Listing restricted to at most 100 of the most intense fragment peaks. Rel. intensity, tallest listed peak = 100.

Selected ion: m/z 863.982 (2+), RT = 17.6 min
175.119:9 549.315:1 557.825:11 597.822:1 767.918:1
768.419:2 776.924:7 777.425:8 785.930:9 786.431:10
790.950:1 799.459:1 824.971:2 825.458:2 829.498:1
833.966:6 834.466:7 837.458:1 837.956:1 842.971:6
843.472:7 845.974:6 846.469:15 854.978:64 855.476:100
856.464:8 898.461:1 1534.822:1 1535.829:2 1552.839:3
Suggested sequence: ELAALDRERQKLER
Confidence: good, 90%
Alternative assignments: none in contention
Calculated mass: 1725.9486 Da | Explained intensity: 72% | Taxon: Akkermansia muciniphila | Measured neutral mass: 1725.949 Da
Fragment ions:
- y(1), 175.119
- y(8)-NH3++, 549.315
- y(8)++, 557.825
- b(13)-H2O++, 767.918
- b(13)-H2O++ M+1, 768.419
- b(13)++, 776.924
- b(13)++ M+1, 777.425
- y(13)-NH3++, 790.950
- y(13)++, 799.459
- y(6), 829.498
- p-H2O++, 854.978
- p-H2O++ M+1, 855.476
- b(8), 898.461
- b(13)-H2O, 1534.822
- b(13)-H2O M+1, 1535.829
- b(13), 1552.839

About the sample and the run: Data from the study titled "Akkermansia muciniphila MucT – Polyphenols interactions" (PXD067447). The sample under study is from Akkermansia muciniphila ATCC BAA-835. Sample conditions: strain: MucT (ATCC BAA-835); material: cells; medium: basal medium; treatment: vehicle control; time: 12 h. The digest was prepared with trypsin. Precursors were fragmented using HCD; instrument: Orbitrap Exploris 480.